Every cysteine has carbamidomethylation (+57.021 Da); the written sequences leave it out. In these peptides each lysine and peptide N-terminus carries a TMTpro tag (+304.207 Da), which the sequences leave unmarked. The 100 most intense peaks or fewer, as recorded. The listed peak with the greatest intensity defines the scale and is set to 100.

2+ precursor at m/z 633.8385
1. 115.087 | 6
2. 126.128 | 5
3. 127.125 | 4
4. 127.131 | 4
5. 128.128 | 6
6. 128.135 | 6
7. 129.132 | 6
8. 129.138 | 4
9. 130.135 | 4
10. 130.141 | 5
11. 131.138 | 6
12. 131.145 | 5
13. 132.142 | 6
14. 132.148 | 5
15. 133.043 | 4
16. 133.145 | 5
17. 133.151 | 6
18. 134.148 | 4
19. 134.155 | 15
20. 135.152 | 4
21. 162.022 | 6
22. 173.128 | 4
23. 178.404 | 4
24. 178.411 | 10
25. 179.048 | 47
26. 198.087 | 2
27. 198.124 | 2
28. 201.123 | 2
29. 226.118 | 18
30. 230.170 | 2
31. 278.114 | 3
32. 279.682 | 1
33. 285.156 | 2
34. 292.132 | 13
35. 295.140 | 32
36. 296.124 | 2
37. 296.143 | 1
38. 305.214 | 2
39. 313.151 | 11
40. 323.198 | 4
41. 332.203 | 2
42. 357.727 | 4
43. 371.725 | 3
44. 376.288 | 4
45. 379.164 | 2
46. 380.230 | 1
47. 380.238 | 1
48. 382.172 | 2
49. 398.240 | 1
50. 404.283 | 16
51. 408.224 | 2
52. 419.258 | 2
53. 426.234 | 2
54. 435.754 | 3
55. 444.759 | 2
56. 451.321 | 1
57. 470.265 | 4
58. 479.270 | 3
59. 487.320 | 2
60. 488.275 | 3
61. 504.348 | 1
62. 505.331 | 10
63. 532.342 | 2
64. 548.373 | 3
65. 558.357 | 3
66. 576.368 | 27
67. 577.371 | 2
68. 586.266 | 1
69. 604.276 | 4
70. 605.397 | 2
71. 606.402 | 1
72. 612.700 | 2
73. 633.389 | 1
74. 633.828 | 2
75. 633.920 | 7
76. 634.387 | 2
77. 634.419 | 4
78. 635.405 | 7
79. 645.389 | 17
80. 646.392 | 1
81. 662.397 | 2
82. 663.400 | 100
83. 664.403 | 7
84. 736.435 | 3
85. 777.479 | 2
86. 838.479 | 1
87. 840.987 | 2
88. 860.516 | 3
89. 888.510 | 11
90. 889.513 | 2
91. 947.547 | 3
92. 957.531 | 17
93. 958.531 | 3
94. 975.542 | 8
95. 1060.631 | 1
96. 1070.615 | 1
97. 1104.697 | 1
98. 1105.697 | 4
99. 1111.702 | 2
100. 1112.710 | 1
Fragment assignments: reporter = 126.128, reporter = 127.125, reporter = 127.131, reporter = 128.128, reporter = 128.135, reporter = 129.132, reporter = 129.138, reporter = 130.135, reporter = 130.141, reporter = 131.138, reporter = 131.145, reporter = 132.142, reporter = 132.148, Imm-C(cam) = 133.043, reporter = 133.145, reporter = 133.151, reporter = 134.148, reporter = 134.155, reporter = 135.152, internal SL-CO = 173.128, y1 = 179.048, internal PQ-CO = 198.124, internal SL = 201.123, internal PQ = 226.118, y2 = 292.132, internal SPQ-H2O = 295.140, internal SPQ-H2O M+1 = 296.143, cleaved tag = 305.214, internal SPQ = 313.151, a1 = 376.288, y3 = 379.164, b1 = 404.283, internal PQSL = 426.234, b2-H2O = 487.320, b2 = 505.331, a3 = 548.373, b3-H2O = 558.357, b3 = 576.368, b3 M+1 = 577.371, y5-H2O = 586.266, y5 = 604.276, a4 = 635.405, b4-H2O = 645.389, b4-H2O M+1 = 646.392, b4 = 663.400, b4 M+1 = 664.403, a6 = 860.516, b6 = 888.510, b6 M+1 = 889.513, a7 = 947.547, b7-H2O = 957.531, b7-H2O M+1 = 958.531, b7 = 975.542, b8-H2O = 1070.615
Proposed peptide: VTASPQSLC
How sure: confident
Other candidates: -
Intensity explained: 81%
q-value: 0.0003
Source protein: Alpha-2-macroglobulin (A2M, Q7SIH1)
Protein positions: 587-595
Species: Bos taurus
Precursor neutral mass: 1265.662 Da
Cleavage: one end was not made by the enzyme
Order not fixed by the main ion series: P5-Q6

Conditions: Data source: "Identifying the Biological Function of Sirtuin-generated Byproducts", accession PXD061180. Organism: Homo sapiens. Conditions of this sample: strain: HCT116; material: cell lysate; extract: soluble fraction after 48-58 °C heat gradient; multiplexed treatments: water control, O-acetyl-ADP-ribose, ADP-ribose, nicotinamide, NAD, AMP (1 mM each). The protease here was trypsin. Instrument used: Orbitrap Fusion Lumos. Fragmentation used: HCD.